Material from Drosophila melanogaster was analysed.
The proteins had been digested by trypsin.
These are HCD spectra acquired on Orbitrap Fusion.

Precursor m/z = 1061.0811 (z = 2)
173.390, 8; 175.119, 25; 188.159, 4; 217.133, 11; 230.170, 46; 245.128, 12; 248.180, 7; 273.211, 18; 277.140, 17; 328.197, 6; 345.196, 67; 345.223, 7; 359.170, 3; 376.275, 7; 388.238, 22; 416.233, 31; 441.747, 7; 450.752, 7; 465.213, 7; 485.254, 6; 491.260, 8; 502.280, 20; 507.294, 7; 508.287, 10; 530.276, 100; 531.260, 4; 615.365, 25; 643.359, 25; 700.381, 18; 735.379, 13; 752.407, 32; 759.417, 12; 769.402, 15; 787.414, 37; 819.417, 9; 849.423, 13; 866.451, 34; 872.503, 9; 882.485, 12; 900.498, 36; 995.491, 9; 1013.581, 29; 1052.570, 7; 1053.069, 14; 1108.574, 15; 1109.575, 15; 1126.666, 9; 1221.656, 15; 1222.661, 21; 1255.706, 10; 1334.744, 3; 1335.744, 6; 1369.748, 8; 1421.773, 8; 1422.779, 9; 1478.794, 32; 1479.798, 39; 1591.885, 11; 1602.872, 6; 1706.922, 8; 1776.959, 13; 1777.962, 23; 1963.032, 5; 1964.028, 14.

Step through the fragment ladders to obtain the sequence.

Charge 2+ and m/z 1061.0811 put the neutral mass of the precursor at 2120.148 Da.

y ions in order from the C-terminus, measured from water plus a proton (19.018):
y1 175.119: +156.101 = R
y3 345.223: +170.104 = a gap that fits A + V, or G + L/I (order open)
y4 508.287: +163.064 = Y
y6 752.407: +244.120 = a gap that fits F + P, or L/I + M (order open)
y7 866.451: +114.044 = N
y8 995.491: +129.040 = E
y9 1108.574: +113.083 = L/I
y10 1221.656: +113.082 = L/I
y11 1334.744: +113.088 = L/I
y12 1421.773: +87.029 = S
y13 1478.794: +57.021 = G
y14 1591.885: +113.091 = L/I
Interval from the last y ion to the full peptide (MH+): 529.27 = a gap that fits H + Y, or N + W, after taking off the terminal +229.16 (order open)

b fragments, read from the N-terminus, starting with one proton (1.007):
b1 345.196: +344.189 = D with the terminal +229.16
b2 416.233: +71.037 = A
b3 530.276: +114.043 = N
b4 643.359: +113.083 = L/I
b5 700.381: +57.022 = G
b6 787.414: +87.033 = S
b7 900.498: +113.084 = L/I
b8 1013.581: +113.083 = L/I
b9 1126.666: +113.085 = L/I
b10 1255.706: +129.040 = E
b11 1369.748: +114.042 = N

From these steps alone: [+229.1629]-DANLGSLLLEN{244.120}Y{170.104}R. L stands for leucine or isoleucine, which have the same mass.

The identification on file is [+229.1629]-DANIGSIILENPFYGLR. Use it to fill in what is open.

- PF: calculated 244.121, observed 244.120
- GL: calculated 170.106, observed 170.104
Total: 2120.147 Da calculated, 2120.148 Da from the precursor.

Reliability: near certain
Fragment assignments: 175.119 y1, 217.133 internal-PF-CO, 230.170 tag ion, 245.128 internal-PF, 328.197 y3-NH3, 345.196 b1, 345.223 y3, 359.170 internal-NPF, 388.238 a2, 416.233 b2, 465.213 internal-PFYG, 491.260 y4-NH3, 502.280 a3, 508.287 y4, 530.276 b3, 615.365 a4, 643.359 b4, 700.381 b5, 735.379 y6-NH3, 752.407 y6, 759.417 a6, 769.402 b6-H2O, 787.414 b6, 849.423 y7-NH3, 866.451 y7, 872.503 a7, 882.485 b7-H2O, 900.498 b7, 995.491 y8, 1013.581 b8, 1052.570 prec-NH3^2, 1053.069 prec-NH3^2 13C, 1108.574 y9, 1109.575 y9 13C, 1126.666 b9, 1221.656 y10, 1222.661 y10 13C, 1255.706 b10, 1334.744 y11, 1369.748 b11, 1421.773 y12, 1422.779 y12 13C, 1478.794 y13, 1479.798 y13 13C, 1591.885 y14